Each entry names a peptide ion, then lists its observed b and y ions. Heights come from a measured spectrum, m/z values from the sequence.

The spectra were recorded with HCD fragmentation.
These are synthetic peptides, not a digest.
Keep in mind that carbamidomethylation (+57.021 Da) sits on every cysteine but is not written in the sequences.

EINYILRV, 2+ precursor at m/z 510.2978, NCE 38
118.09 2 y1
243.13 10 b2
274.19 24 y2
357.18 5 b3
387.27 72 y3
500.36 78 y4
520.24 1 b4
663.42 53 y5
777.46 100 y6
890.55 2 y7
902.51 2 b7

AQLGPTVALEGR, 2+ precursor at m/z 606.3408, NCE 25
200.10 100 b2
232.14 6 y2
313.19 27 b3
361.18 6 y3
370.21 14 b4
421.74 21 y8++
450.25 6 y9++
474.27 7 y4
506.79 29 y10++
545.30 26 y5
570.82 4 y11++
644.37 7 y6
667.38 3 b7
745.42 3 y7
842.47 56 y8
899.49 96 y9
1012.58 75 y10

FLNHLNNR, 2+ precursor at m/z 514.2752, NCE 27
175.12 8 y1
261.16 28 b2
289.16 4 y2
327.18 34 y5++
375.20 10 b3
384.20 100 y6++
403.20 33 y3
440.74 43 y7++
512.26 9 b4
516.29 59 y4
625.35 9 b5
653.35 51 y5
739.39 2 b6
767.39 85 y6
853.43 2 b7
880.47 5 y7

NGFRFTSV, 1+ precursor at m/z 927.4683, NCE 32
172.07 23 b2
205.12 9 y2
306.17 6 y3
319.14 59 b3
453.23 7 y4
475.24 100 b4
609.34 15 y5
622.31 18 b5
723.36 15 b6
756.40 7 y6
810.39 37 b7
813.43 6 y7

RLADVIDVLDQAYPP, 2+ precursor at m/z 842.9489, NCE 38
116.07 12 y1
213.12 100 y2
392.22 2 b7++
441.76 3 b8++
456.26 12 b4
555.32 4 b5
655.36 2 b12++
668.41 5 b6
783.44 29 b7
882.50 8 b8
995.59 5 b9
1110.62 18 b10
1238.67 3 b11
1309.71 9 b12
1472.77 10 b13

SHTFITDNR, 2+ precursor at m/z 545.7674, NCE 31
175.12 13 y1
225.10 100 b2
289.16 44 y2
326.15 22 b3
404.19 3 y3
473.21 4 b4
502.25 12 y8++
505.24 14 y4
586.30 4 b5
618.32 15 y5
765.39 40 y6
802.37 5 b7
866.44 70 y7
916.42 1 b8